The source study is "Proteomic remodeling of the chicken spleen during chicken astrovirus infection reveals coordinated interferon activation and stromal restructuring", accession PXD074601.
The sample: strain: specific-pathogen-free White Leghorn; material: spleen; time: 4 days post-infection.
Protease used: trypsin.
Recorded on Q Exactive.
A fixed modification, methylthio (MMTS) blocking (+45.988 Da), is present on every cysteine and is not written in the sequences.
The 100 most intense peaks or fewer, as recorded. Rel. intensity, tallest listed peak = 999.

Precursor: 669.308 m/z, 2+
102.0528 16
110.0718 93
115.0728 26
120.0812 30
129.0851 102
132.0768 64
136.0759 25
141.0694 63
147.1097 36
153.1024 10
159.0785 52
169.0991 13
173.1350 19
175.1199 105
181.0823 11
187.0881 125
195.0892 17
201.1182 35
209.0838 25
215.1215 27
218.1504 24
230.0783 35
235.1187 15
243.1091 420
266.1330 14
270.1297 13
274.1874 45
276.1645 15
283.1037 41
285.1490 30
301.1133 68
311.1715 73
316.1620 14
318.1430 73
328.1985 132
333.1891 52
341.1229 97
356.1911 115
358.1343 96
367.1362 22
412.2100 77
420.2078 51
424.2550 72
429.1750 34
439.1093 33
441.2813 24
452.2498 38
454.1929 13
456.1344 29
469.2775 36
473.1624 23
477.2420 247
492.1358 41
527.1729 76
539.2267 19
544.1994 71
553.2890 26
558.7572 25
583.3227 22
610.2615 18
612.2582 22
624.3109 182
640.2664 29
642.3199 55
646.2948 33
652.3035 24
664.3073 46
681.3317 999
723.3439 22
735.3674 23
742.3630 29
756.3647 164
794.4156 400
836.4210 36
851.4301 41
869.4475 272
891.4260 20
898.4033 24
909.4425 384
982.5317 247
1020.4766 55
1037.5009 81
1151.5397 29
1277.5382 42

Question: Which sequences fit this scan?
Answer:
- ADNQDIGFGSGTR (confidence 0.99)

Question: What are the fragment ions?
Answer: imm. F 120.0812 | a2 159.0785 | y1 175.1199 | internal-DN 230.0783 | internal-NQ 243.1091 | y2 276.1645 | b3-H2O 283.1037 | b3 301.1133 | y3-NH3 316.1620 | y3 333.1891 | internal-DNQ 358.1343 | b4 429.1750 | internal-DNQD 473.1624 | y5 477.2420 | b5-NH3 527.1729 | b5 544.1994 | y6 624.3109 | y7-NH3 664.3073 | y7 681.3317 | y8 794.4156 | y9-H2O 891.4260 | y9 909.4425 | y10-NH3 1020.4766 | y10 1037.5009 | y11 1151.5397

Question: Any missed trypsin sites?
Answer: No missed cleavages.